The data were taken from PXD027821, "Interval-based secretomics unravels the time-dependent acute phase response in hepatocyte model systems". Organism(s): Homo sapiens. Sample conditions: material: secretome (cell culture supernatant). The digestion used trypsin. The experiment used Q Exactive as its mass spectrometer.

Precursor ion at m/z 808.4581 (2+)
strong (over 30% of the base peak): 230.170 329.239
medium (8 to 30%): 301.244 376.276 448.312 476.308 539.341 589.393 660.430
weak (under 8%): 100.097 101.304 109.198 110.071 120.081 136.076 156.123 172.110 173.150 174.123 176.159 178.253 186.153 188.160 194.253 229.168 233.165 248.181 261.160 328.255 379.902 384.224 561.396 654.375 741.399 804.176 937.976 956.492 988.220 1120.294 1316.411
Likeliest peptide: [TMT6plex]-VFLATNSDYK[TMT6plex] 99%
Modified residues: a TMT 6/10/11-plex tag on the N-terminus and a TMT 6/10/11-plex tag on K10 | Calculated monoisotopic mass: 1614.9023 Da | Mass error: -0.4 ppm | Bonds covered: 7 of 9 | Protein match: Cytosolic purine 5'-nucleotidase (NT5C2, P49902) | Residues: 245-254 | Taxon: Homo sapiens | Precursor neutral mass: 1614.902 Da | Order not shown by the fragments: T5-N6, S7-D8
Labelled peaks: 230.170 = cleaved tag, 329.239 = b1, 301.244 = a1, 476.308 = b2, 539.341 = y2, 589.393 = b3, 660.430 = b4, 376.276 = y1, 448.312 = a2, 120.081 = F immonium, 261.160 = internal FL, 741.399 = y4, 233.165 = internal FL-CO, 136.076 = Y immonium, 561.396 = a3, 956.492 = y6